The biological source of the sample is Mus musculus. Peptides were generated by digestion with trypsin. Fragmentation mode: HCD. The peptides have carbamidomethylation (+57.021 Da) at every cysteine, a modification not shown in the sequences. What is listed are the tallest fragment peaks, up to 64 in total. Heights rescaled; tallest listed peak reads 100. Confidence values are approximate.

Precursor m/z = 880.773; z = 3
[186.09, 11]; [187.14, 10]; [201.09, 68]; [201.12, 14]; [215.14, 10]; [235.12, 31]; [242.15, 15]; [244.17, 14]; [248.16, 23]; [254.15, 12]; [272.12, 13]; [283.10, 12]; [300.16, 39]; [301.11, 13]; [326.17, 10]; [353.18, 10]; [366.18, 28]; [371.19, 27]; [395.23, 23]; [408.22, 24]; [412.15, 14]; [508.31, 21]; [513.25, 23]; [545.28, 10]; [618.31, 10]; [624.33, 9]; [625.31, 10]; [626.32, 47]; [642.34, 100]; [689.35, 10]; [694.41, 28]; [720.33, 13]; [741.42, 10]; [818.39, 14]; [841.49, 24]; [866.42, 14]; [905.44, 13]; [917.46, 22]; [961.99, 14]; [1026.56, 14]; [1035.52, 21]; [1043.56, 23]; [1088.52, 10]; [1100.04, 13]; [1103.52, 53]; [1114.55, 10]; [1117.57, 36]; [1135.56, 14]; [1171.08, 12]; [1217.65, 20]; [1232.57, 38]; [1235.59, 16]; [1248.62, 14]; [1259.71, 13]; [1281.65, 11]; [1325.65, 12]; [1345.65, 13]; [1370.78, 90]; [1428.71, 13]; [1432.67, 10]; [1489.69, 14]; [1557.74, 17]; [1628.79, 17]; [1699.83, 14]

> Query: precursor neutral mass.
2639.297 Da; that is (m/z − 1.00728) times 3.

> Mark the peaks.
201.09 = b2; 242.15 = int. VAA; 272.12 = int. AAE; 300.16 = b3; 353.18 = b4-H2O; 371.19 = b4; 408.22 = y3; 545.28 = y4; 625.31 = y5-NH3; 642.34 = y5; 905.44 = y15(2+); 961.99 = y16(2+); 1035.52 = y17(2+); 1100.04 = y18(2+); 1114.55 = y9; 1135.56 = y19(2+); 1171.08 = y20(2+); 1325.65 = y11

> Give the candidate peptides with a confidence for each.
AEVAAEFLNDRVPNCNVVPHFNK 0.99

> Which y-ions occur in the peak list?
y3, y4, y5, y9, y11, y15, y16, y17, y18, y19 and y20.

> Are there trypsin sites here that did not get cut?
1 left uncut: after R11.